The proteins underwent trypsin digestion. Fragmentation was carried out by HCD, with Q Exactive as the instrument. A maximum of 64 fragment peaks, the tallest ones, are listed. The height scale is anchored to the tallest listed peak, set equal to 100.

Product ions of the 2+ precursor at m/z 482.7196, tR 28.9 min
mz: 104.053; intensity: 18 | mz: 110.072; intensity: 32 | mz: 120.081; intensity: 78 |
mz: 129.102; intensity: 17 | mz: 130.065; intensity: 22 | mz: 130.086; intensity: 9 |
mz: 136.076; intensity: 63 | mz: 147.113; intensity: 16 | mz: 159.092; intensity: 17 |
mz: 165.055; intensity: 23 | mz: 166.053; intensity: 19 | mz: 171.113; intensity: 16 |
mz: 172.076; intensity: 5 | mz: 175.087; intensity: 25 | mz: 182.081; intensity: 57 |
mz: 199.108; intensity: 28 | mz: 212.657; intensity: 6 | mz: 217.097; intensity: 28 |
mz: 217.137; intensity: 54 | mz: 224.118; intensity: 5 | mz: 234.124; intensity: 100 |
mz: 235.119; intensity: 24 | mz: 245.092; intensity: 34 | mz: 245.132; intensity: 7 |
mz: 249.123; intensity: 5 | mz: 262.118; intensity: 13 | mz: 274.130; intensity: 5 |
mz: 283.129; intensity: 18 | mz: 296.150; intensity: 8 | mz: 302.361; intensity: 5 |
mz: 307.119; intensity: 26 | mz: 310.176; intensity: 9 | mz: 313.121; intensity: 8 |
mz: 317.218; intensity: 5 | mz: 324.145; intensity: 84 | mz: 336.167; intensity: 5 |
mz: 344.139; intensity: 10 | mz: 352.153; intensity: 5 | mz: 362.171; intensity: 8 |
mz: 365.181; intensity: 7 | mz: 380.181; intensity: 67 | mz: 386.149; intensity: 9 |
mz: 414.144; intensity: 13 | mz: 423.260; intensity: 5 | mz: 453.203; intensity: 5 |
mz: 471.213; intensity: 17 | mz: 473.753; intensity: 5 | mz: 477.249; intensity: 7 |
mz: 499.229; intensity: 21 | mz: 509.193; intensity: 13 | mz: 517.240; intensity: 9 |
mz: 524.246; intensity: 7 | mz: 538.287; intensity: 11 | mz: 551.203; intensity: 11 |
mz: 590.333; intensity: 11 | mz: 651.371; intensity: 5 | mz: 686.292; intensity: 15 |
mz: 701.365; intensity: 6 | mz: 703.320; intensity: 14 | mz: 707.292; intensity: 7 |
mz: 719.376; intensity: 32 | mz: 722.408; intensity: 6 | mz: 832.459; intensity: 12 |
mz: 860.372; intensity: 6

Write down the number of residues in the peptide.
Its length is 7 residues.

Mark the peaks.
110.07 → immonium H
120.08 → immonium F
136.08 → immonium Y
159.09 → immonium W
171.11 → int PT-CO
182.08 → y_1
199.11 → int PT
234.12 → a_2
235.12 → int HP
245.09 → b_2-NH3
262.12 → b_2
283.13 → y_2
296.15 → int WH-CO
324.15 → int WH
336.17 → int HPT
362.17 → y_3-H2O
380.18 → y_3
471.21 → int FWH
499.23 → y_4-H2O
517.24 → y_4
703.32 → y_5

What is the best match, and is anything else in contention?
  NFWHPTY (99%)